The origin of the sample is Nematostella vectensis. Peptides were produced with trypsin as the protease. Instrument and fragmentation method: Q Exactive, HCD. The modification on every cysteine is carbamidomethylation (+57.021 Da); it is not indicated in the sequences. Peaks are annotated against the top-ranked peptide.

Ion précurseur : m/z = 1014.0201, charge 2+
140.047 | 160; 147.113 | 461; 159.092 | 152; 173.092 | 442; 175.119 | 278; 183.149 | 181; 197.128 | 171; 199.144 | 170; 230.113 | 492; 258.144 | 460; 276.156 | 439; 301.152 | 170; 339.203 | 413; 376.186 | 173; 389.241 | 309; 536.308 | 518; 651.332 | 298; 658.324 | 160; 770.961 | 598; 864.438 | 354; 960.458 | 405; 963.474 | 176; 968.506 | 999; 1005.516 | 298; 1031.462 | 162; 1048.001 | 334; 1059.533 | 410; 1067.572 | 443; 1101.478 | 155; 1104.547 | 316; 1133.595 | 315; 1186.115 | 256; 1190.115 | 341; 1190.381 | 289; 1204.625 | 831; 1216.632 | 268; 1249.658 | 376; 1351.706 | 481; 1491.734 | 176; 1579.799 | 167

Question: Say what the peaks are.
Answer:
- 147.113: y1
- 276.156: y2
- 389.241: y3
- 536.308: y4
- 651.332: y5
- 968.506: y8
- 1067.572: y9
- 1204.625: y10
- 1351.706: y11
- 1579.799: y13
- 963.474: y17^2
- 173.092: b2
- 230.113: b3
- 301.152: b4
- 960.458: b9
- 1059.533: b10
- 1491.734: b14
- 258.144: y2-H2O
- 658.324: b7-H2O
- 1005.516: precursor-NH3^2
- 376.186: int(FDL)

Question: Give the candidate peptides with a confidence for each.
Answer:
- TAGAFDLFHVGFLDFLEK (prob. 99%)

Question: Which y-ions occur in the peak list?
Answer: y1, y2, y3, y4, y5, y8, y9, y10, y11, y13 and y17.